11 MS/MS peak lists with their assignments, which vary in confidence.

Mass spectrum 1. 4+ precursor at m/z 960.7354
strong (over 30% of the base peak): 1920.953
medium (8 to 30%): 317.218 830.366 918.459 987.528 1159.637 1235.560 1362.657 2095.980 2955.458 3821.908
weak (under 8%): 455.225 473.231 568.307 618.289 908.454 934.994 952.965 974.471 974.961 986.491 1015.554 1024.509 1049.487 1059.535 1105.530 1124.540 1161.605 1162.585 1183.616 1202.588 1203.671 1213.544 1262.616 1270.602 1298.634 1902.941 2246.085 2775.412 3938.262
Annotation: 317.218 -> y3; 1159.637 -> y10; 473.231 -> b6; 1362.657 -> b15; 2246.085 -> b23; 1059.535 -> y18-H2O++; 455.225 -> b6-H2O; 568.307 -> b7-H2O
Peptide candidates:
  IGTSGGIGLEPGSVVITQQAVNEC[+57.0215]FKPEFEQIVLGK with a calcium ion in place of two protons (+37.947 Da); the site is not settled (40%)

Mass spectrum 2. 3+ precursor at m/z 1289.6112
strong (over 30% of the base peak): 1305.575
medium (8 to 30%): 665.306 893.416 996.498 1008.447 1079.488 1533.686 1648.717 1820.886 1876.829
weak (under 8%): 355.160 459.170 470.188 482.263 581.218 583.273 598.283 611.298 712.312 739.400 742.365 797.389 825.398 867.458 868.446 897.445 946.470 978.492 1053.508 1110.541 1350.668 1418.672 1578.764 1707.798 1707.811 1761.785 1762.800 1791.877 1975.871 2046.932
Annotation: 1533.686 -> y12; 1876.829 -> y15; 1008.447 -> b9; 1079.488 -> b10; 825.398 -> b15++
Peptide candidates:
  RMGYLQGDSAVEDNLNLLLTEEEMYSLTETFQR selected as M+1 (30%)
  RMGYLQGDSAVEDNLN[+0.9840]LLLTEEEMYSLTETFQR (15%)
  RMGYLQGDSAVEDN[+0.9840]LNLLLTEEEMYSLTETFQR (15%)
The extra dalton could be deamidation or an isotope peak.

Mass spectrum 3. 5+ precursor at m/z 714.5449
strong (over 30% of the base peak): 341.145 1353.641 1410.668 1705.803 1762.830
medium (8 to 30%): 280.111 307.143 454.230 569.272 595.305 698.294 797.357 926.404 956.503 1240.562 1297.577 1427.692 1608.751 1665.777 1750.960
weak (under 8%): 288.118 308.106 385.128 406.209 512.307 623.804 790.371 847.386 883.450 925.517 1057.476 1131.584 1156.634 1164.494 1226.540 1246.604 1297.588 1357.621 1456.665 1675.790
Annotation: no ion series assigned
Peptide candidates: unassigned

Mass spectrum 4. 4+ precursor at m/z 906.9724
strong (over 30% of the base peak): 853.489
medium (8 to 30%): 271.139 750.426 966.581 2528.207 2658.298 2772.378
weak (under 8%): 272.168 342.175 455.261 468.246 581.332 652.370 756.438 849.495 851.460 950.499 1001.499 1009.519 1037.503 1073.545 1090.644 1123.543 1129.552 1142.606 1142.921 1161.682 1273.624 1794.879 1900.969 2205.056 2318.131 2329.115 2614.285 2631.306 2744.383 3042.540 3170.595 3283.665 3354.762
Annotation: 756.438 -> y7; 853.489 -> y8; 966.581 -> y9; 3042.540 -> y31; 3170.595 -> y32; 3283.665 -> y33; 3354.762 -> y34; 271.139 -> b3; 342.175 -> b4; 455.261 -> b5; 2772.378 -> b29; 2528.207 -> b27-H2O; 2744.383 -> a29
Peptide candidates:
  AQAALQAVSAVQSGNLSLPGATANEGTLLPGQSPVLR, carrying a calcium ion in place of two protons (+37.947 Da) at an undetermined site (40%)

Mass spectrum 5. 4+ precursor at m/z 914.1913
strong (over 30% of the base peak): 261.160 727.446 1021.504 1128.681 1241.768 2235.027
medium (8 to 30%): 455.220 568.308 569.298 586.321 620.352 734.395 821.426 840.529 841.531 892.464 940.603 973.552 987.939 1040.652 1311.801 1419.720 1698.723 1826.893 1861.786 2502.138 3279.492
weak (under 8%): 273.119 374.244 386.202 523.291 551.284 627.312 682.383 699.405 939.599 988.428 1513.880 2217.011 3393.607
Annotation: 620.352 -> y5; 734.395 -> y6; 821.426 -> y7; 892.464 -> y8; 1021.504 -> y9; 1419.720 -> y13; 3393.607 -> y30; 261.160 -> b2; 374.244 -> b3; 2235.027 -> b19; 2217.011 -> b19-H2O; 2502.138 -> b22-H2O; 273.119 -> int. ASN
Peptide candidates:
  FLLYTNENPTAFQTLQLSDPSTIEASNFQVAR with a calcium ion in place of two protons (+37.947 Da) (unlocalised) (40%)

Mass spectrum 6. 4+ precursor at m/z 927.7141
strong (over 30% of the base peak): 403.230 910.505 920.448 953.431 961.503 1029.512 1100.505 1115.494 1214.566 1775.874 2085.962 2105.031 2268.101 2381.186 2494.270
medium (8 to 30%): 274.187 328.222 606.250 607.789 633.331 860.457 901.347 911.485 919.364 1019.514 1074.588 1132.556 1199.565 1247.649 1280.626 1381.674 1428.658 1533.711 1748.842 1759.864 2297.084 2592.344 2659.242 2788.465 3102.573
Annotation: no ion series assigned
Peptide candidates: no peptide assigned

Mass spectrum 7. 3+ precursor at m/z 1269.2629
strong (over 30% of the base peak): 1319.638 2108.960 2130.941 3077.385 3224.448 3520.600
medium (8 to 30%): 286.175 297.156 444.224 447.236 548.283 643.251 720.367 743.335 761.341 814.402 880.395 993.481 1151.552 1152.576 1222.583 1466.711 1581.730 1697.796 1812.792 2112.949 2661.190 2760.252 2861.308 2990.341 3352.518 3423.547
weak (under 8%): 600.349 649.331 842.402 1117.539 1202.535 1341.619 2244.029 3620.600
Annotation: 447.236 -> y4; 548.283 -> y5; 649.331 -> y6; 720.367 -> y7; 880.395 -> y8; 993.481 -> y9; 1151.552 -> y11; 1222.583 -> y12; 1319.638 -> y13; 1466.711 -> y14; 1581.730 -> y15; 2130.941 -> y20; 2244.029 -> y21; 1202.535 -> y22++; 2661.190 -> y25; 2760.252 -> y26; 2861.308 -> y27; 2990.341 -> y28; 3077.385 -> y29; 3224.448 -> y30; 3352.518 -> y31; 3423.547 -> y32; 3520.600 -> y33; 286.175 -> b3; 2112.949 -> y20-H2O; 297.156 -> int. PAQ; 444.224 -> int. PAQF
Peptide candidates:
  LATPAQFSETVSAVC[+57.0215]LPTVDDDFPAGTLC[+57.0215]ATTGWGK, carrying a sodium ion in place of a proton (+21.982 Da) at an undetermined site (90%)

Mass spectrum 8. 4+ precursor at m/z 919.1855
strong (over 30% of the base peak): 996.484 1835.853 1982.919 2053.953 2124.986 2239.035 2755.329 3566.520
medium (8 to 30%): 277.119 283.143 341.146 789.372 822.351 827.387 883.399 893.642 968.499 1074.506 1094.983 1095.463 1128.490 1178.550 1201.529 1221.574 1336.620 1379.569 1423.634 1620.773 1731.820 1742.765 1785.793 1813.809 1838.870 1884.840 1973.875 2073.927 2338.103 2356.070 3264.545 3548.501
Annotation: 827.387 -> y7; 1128.490 -> y9; 1835.853 -> y15; 1982.919 -> y16; 2053.953 -> y17; 2124.986 -> y18; 2239.035 -> y19; 2338.103 -> y20; 883.399 -> b8; 996.484 -> b9; 1336.620 -> b12; 1620.773 -> b15; 1838.870 -> b17; 341.146 -> int. PNE
Peptide candidates:
  [+57.0215]-GNDGRPTQLPNEVNAAFPLERPDWDYTTTEGR (30%)

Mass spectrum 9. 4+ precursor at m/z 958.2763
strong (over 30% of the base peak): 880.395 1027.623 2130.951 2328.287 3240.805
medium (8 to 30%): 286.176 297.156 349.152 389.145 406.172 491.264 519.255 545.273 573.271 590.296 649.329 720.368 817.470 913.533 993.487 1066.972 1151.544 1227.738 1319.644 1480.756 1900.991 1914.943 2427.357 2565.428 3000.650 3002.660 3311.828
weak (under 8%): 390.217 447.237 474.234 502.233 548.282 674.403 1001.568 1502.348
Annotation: 817.470 -> y8; 1027.623 -> y10; 1227.738 -> y12; 2328.287 -> y22; 2427.357 -> y23; 3240.805 -> y31; 3311.828 -> y32; 349.152 -> b3; 406.172 -> b4; 519.255 -> b5; 590.296 -> b6; 913.533 -> y9-NH3; 389.145 -> b4-NH3; 502.233 -> b5-NH3; 573.271 -> b6-NH3; 491.264 -> a5; 674.403 -> int. PLQVHV
Peptide candidates:
  NSFGLAPAAPLQVHVPLSPNQTVEISLPLNTVGSVLK + a sodium ion in place of a proton (+21.982 Da) (site open) (40%)

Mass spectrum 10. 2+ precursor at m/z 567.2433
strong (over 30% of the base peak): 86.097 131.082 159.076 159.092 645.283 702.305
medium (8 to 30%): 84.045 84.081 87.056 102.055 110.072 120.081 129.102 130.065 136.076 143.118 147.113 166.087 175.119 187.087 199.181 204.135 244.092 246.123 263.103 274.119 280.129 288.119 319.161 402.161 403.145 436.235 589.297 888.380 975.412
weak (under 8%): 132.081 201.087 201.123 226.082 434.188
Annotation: 147.113 -> y1; 204.135 -> y2; 319.161 -> y3; 434.188 -> y4; 645.283 -> y6; 702.305 -> y7; 888.380 -> y8; 975.412 -> y9; 159.076 -> b2; 129.102 -> y1-H2O; 131.082 -> a2; 246.123 -> int. SW-CO; 274.119 -> int. SW; 84.081 -> imm K-NH3; 87.056 -> imm N; 159.092 -> imm W
Peptide candidates:
  SASWGPNDDGK (90%)

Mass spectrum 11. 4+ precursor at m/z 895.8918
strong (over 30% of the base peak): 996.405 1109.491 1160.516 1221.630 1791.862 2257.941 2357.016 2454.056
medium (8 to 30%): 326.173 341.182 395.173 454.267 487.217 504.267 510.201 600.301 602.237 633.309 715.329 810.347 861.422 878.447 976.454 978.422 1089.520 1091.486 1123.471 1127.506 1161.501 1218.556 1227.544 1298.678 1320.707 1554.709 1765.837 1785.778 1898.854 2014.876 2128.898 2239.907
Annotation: 504.267 -> y4; 633.309 -> y5; 861.422 -> y7; 976.454 -> y8; 1089.520 -> y9; 1785.778 -> y15; 1898.854 -> y16; 2128.898 -> y18; 2257.941 -> y19; 2357.016 -> y20; 2454.056 -> y21; 1227.544 -> y21++; 1127.506 -> b10; 2239.907 -> y19-H2O; 395.173 -> b3-H2O; 510.201 -> b4-H2O; 810.347 -> b7-H2O; 996.405 -> b9-H2O; 1109.491 -> b10-H2O; 326.173 -> int. PVE
Peptide candidates:
  EPWDGKDGELPVEDDIDLSDVELDDLEKDEL, carrying a calcium ion in place of two protons (+37.947 Da) at an undetermined site (40%)

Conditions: Source organism: Mus musculus. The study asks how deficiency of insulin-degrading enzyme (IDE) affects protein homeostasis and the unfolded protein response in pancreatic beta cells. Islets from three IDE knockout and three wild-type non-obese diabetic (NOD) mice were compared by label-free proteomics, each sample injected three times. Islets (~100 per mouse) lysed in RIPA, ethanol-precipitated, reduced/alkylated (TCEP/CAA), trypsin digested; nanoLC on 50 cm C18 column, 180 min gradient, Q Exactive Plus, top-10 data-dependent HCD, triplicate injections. Enzymatic digestion was performed using trypsin. Fragment m/z values are singly charged equivalents where a charge could be assigned, and as recorded otherwise.